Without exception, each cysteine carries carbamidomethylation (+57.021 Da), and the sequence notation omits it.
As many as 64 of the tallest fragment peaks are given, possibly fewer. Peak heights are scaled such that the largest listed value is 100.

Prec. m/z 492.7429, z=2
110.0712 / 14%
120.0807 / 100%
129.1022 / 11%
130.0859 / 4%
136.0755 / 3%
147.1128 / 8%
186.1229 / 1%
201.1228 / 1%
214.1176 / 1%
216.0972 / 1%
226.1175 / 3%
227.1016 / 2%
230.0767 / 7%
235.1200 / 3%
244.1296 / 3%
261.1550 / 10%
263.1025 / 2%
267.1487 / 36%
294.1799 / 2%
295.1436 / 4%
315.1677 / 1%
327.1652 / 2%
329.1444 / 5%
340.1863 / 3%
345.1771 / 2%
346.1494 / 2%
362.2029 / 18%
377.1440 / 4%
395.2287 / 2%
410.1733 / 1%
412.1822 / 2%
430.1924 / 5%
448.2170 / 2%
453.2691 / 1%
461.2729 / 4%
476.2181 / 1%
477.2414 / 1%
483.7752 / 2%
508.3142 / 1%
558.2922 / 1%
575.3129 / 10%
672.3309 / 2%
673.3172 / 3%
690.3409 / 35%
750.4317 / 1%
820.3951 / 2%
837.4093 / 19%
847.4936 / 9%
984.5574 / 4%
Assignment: FFDNVTNK 0.99
Modifications: none; Calculated monoisotopic mass: 983.4712 Da; Bond coverage: 7 of 7; Measured neutral mass: 983.471 Da; Order not shown by the fragments: none
Interpreted peaks: 120.0807: immonium F, 129.1022: y1-18, 130.0859: y1-17, 147.1128: y1, 186.1229: internal-NV-28, 201.1228: internal-VT, 214.1176: internal-NV, 216.0972: internal-TN, 230.0767: internal-DN, 244.1296: y2-17, 261.1550: y2, 263.1025: internal-FD, 267.1487: a2, 295.1436: b2, 315.1677: internal-NVT, 329.1444: internal-DNV, 345.1771: y3-17, 362.2029: y3, 377.1440: internal-FDN, 410.1733: b3, 430.1924: internal-DNVT, 461.2729: y4, 558.2922: y5-17, 575.3129: y5, 672.3309: y6-18, 673.3172: y6-17, 690.3409: y6, 837.4093: y7

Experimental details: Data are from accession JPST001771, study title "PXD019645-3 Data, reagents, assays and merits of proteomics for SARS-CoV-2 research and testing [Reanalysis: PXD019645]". Recorded for this sample: material: cells. Digestion was done with trypsin. The experiment used Orbitrap Fusion Lumos as its mass spectrometer.